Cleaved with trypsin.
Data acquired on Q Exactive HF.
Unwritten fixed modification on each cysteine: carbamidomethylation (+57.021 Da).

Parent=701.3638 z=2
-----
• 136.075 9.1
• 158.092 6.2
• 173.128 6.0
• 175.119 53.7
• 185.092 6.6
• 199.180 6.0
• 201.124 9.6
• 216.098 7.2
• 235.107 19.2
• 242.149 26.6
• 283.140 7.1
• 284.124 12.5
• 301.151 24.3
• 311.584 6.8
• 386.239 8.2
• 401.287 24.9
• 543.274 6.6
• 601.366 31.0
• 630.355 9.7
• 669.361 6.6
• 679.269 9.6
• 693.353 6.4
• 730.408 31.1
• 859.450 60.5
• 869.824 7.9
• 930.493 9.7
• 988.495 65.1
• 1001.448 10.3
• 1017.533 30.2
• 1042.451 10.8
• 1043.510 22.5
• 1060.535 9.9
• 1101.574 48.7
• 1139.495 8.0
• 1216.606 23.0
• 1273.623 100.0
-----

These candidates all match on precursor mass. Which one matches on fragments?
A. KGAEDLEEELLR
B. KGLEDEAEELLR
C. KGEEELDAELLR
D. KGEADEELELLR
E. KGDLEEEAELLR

Final answer: E, KGDLEEEAELLR.

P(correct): 99%
Identified fragments:
m/z 158.09: y1-NH3
m/z 175.12: y1
m/z 283.14: b3-H2O
m/z 284.12: b3-NH3
m/z 301.15: b3
m/z 401.29: y3
m/z 543.27: b5
m/z 601.37: y5
m/z 730.41: y6
m/z 859.45: y7
m/z 988.50: y8
m/z 1001.45: b9
m/z 1101.57: y9
m/z 1216.61: y10
m/z 1273.62: y11